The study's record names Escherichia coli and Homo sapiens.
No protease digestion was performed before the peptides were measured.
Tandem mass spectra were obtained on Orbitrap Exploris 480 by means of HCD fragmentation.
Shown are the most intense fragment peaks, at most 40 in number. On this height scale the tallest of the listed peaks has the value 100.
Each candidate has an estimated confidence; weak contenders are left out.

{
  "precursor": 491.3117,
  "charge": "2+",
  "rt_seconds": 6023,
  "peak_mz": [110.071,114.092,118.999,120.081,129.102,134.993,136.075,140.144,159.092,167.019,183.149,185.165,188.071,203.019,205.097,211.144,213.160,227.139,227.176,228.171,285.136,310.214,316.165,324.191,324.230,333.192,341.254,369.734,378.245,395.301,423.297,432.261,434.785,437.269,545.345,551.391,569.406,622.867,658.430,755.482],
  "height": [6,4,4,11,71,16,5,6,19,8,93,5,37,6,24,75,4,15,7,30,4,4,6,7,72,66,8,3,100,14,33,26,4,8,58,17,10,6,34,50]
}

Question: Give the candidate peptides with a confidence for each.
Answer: [+42.0106]-ALPIIVKW
Estimated probability: 99%

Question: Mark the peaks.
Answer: 159.092 immonium W, 183.149 internal LP-CO, 185.165 internal IV-CO, 205.097 y1, 211.144 internal LP, 213.160 internal IV, 227.139 b2, 227.176 internal II, 228.171 internal VK, 316.165 y2-NH3, 324.191 b3, 324.230 internal LPI, 333.192 y2, 341.254 internal IVK, 369.734 y6-NH3^2+, 378.245 y6^2+, 423.297 internal PIIV, 432.261 y3, 434.785 y7^2+, 545.345 y4, 551.391 internal PIIVK, 658.430 y5, 755.482 y6